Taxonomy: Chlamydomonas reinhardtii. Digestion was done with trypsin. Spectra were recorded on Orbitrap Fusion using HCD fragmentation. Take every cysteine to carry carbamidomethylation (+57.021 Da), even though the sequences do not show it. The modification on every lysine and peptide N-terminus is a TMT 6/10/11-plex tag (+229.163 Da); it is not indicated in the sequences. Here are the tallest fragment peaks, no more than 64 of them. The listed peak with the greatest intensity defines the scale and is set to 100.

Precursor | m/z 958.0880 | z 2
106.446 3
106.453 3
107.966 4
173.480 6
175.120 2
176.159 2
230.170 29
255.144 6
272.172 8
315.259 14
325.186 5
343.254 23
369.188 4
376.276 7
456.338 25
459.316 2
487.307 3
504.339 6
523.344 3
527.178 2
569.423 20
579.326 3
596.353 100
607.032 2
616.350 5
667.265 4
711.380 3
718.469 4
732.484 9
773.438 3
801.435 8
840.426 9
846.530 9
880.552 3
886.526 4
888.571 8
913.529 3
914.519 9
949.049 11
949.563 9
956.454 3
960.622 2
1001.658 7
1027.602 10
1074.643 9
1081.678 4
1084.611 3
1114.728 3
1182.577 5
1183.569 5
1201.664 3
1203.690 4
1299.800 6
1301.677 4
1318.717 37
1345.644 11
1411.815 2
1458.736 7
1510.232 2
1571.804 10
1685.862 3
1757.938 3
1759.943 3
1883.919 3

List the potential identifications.
SGLEGQLLGLTLQK [very strong]

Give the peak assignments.
whole tag (230.170); y1 (376.276); a3 (459.316); b3 (487.307); y2 (504.339); b4 (616.350); y4 (718.469); a6 (773.438); b6 (801.435); y6 (888.571); b7 (914.519); precursor-17(2+) (949.563); y7 (1001.658); b8 (1027.602); b9 (1084.611); y8 (1114.728); y10 (1299.800); b12 (1411.815)

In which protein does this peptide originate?
Cytoplasmic dynein 2 heavy chain 1 (DHC1B, Q9SMH5), residues 3416 to 3429; the same sequence is also encoded elsewhere (other genes: 2).

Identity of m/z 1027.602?
The peak at m/z 1027.602 is the ion b8, which here means the first 8 residues (SGLEGQLL), charge 1+.